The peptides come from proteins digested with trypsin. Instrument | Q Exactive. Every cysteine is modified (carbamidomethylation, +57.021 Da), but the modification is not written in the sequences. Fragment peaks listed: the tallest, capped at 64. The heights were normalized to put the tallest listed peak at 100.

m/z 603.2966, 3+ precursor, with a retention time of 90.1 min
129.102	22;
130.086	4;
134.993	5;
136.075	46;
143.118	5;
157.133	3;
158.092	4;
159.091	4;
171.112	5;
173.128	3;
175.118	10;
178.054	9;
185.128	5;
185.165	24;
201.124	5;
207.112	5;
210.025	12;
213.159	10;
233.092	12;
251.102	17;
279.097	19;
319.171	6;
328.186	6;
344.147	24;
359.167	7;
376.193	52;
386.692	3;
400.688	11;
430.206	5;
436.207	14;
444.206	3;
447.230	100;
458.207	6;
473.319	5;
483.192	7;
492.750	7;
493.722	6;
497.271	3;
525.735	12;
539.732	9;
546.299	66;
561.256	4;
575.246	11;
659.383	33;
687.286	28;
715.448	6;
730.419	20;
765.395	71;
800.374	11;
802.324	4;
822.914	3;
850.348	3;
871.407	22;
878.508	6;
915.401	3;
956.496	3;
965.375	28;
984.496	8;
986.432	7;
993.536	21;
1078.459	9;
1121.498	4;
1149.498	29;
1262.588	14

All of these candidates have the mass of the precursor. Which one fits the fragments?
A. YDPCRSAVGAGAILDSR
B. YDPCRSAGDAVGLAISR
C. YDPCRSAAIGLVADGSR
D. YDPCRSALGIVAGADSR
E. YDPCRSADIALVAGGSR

Answer E: YDPCRSADIALVAGGSR. In terms of matched b and y ions, the counts are 5 for A, 6 for B, 6 for C, 5 for D and 18 for E.

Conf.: confident
Annotated peaks: 175.118 y1 | 319.171 y3 | 376.193 y4 | 447.230 y5 | 546.299 y6 | 659.383 y7 | 730.419 y8 | 765.395 y15^2 | 822.914 y16^2 | 279.097 b2 | 850.348 b7 | 965.375 b8 | 483.192 b8^2 | 1078.459 b9 | 539.732 b9^2 | 1149.498 b10 | 575.246 b10^2 | 1262.588 b11 | 158.092 y1-17 | 359.167 y4-17 | 430.206 y5-17 | 251.102 a2 | 1121.498 a10 | 143.118 VA-28 internal | 157.133 IA-28 internal | 171.112 VA internal | 185.128 IA internal | 687.286 PCRSAD internal | 136.075 immonium Y
Probable second peptide in the scan: LVDYLEGIRK, 2+, precursor 603.35. Ions: 213.159 b2 | 328.186 b3 | 473.319 y4 | 715.448 y6 | 878.508 y7 | 993.536 y8